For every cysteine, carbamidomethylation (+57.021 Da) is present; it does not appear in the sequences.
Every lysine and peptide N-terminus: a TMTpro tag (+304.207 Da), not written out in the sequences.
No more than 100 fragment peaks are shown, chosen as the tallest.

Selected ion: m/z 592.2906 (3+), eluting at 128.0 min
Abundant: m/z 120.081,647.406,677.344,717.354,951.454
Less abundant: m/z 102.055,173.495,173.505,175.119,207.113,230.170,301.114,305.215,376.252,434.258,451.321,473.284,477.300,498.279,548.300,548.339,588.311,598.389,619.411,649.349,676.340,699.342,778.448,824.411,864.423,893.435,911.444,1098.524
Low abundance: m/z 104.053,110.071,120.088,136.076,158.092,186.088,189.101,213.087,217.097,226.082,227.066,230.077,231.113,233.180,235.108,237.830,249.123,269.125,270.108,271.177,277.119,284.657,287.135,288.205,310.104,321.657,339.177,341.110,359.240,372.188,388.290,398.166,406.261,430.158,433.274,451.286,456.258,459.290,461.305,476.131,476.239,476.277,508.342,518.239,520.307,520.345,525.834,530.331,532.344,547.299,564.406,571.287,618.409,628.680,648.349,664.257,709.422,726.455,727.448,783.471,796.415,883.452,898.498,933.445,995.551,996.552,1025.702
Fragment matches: {"175.119": "y1", "288.205": "y2", "359.240": "y3", "473.284": "y4", "588.311": "y5", "717.354": "y6", "864.423": "y7", "951.454": "y8", "1098.524": "y9", "434.258": "b1", "548.300": "b2", "677.344": "b3", "824.411": "b4", "911.444": "b5", "158.092": "y1-NH3", "271.177": "y2-NH3", "456.258": "y4-NH3", "571.287": "y5-NH3", "699.342": "y6-H2O", "933.445": "y8-H2O", "893.435": "b5-H2O", "406.261": "a1", "520.307": "a2", "649.349": "a3", "796.415": "a4", "883.452": "a5", "186.088": "int. NA", "207.113": "int. FS-CO", "217.097": "int. FS-H2O", "230.077": "int. DN", "235.108": "int. FS", "249.123": "int. EF-CO", "277.119": "int. EF", "301.114": "int. DNA", "430.158": "int. EDNA", "102.055": "imm. E", "120.081": "imm. F", "305.215": "cleaved tag"}
Proposed sequence: ENEFSFEDNAIR [99%]
Formula: C71[13C]7H116N18[15N]2O27
Calculated mass: 1773.8494 Da
Precursor error: +0.3 ppm
Bond coverage: 11 of 11
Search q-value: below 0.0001
Neutral mass: 1773.850 Da
Residues the ladder does not order: none

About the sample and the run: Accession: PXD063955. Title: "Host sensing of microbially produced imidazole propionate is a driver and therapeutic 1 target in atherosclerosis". The material is from Mus musculus. The protein sample was treated with trypsin for digestion. MS2 spectra: HCD, acquired on Orbitrap Fusion.